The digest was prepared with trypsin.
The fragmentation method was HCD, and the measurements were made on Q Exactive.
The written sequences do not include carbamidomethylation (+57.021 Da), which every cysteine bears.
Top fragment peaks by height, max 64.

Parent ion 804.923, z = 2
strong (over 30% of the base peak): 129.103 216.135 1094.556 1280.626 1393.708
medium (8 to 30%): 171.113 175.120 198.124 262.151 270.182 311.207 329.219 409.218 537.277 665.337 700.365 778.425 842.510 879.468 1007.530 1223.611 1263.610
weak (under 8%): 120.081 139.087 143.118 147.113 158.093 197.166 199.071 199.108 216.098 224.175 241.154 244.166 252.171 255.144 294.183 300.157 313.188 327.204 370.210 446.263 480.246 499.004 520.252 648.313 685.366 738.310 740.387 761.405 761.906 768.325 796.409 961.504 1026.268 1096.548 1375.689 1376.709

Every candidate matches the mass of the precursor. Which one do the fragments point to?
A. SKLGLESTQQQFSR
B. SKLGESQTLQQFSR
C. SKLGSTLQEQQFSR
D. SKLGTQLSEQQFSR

Answer: B (SKLGESQTLQQFSR).

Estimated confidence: almost certain
Peak identities:
- y(1), 175.120
- y(2), 262.151
- y(3), 409.218
- y(4), 537.277
- y(5), 665.337
- y(6), 778.425
- y(7), 879.468
- y(8), 1007.530
- y(9), 1094.556
- y(10), 1223.611
- y(11), 1280.626
- y(12), 1393.708
- y(13)^2, 761.405
- b(2), 216.135
- b(3), 329.219
- y(1)-NH3, 158.093
- y(4)-NH3, 520.252
- y(5)-NH3, 648.313
- y(11)-NH3, 1263.610
- y(12)-H2O, 1375.689
- b(2)-H2O, 198.124
- b(2)-NH3, 199.108
- b(3)-H2O, 311.207
- parent-NH3^2, 796.409
- LG-CO internal, 143.118
- LG internal, 171.113
- SQ internal, 216.098
- LGE internal, 300.157
- LQQ internal, 370.210
- immonium F, 120.081